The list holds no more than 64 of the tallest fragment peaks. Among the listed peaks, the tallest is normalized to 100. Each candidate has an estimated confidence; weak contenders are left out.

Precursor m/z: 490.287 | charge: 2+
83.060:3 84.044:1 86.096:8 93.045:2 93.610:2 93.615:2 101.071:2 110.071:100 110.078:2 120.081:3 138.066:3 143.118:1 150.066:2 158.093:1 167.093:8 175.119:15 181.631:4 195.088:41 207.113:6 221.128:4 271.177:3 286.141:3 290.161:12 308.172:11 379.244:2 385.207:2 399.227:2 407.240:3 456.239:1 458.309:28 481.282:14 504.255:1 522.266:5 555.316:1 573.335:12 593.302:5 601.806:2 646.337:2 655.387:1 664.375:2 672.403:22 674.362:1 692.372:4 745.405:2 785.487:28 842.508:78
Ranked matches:
1) HGLVDAVIR - near certain, 99%
Molecular formula: C43H74N14O12 | Calculated mass: 978.5611 Da | Backbone bonds with an ion: 8 of 8 | Observed mass: 978.559 Da
Fragment annotation:
mz,ion
86.096,immonium L/I
110.071,immonium H
158.093,y1-NH3
167.093,a2
175.119,y1
195.088,b2
271.177,y2-NH3
286.141,VDA internal
290.161,b3-H2O
308.172,b3
379.244,a4
385.207,GLVD internal
407.240,b4
458.309,y4
481.282,parent-H2O++
504.255,b5-H2O
522.266,b5
573.335,y5
593.302,b6
664.375,a7
672.403,y6
674.362,b7-H2O
692.372,b7
785.487,y7
842.508,y8

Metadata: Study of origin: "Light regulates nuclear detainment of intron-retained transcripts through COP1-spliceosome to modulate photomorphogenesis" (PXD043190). The sample analysed here came from Arabidopsis thaliana. Sample conditions: genotype: DCS2 overexpression (YFP tag); treatment: immunoprecipitation bait DCS2 (YFP tag). Protein digestion was performed with trypsin. Recorded with HCD fragmentation (instrument: Orbitrap Fusion).